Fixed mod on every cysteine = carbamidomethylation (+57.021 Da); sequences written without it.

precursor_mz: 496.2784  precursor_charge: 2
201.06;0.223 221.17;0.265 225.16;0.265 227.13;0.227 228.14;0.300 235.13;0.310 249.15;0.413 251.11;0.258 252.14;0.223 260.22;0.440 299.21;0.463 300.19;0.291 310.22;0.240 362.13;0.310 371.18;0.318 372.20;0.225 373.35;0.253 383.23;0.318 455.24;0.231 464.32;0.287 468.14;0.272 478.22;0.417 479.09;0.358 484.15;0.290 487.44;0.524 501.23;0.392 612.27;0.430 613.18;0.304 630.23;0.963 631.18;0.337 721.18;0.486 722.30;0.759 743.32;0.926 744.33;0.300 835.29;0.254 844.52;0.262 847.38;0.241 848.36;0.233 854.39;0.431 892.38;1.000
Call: M(ox)TLEQLLK
Match confidence: confident
Modifications: oxidation on M1
Calculated mass: 990.5420 Da
Explained intensity: 39%
Bonds covered: 6 of 7
Protein match: Putative ABC transporter substrate-binding lipoprotein YhfQ (yhfQ, C0SP94)
Position in protein: 242-249
Taxon: Bacillus subtilis
Measured neutral mass: 990.542 Da
Order not shown by the fragments: L7-K8
Matched peaks: 221.17 (a2), 249.15 (b2), 251.11 (y4^2), 260.22 (y2), 362.13 (b3), 373.35 (y3), 484.15 (y4-NH3), 487.44 (precursor-H2O^2), 501.23 (y4), 630.23 (y5), 631.18 (y5+i), 743.32 (y6), 744.33 (y6+i), 844.52 (y7)

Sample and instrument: Taxonomy: Bacillus subtilis subsp. subtilis NCIB 3610 = ATCC 6051 = DSM 10. Experimental condition: strain: NCIB 3610; material: pellicle biofilm cells; time: 28 h. For digestion, trypsin was used. The data were collected using HCD fragmentation. Expect fragment mass errors of up to 0.5 m/z.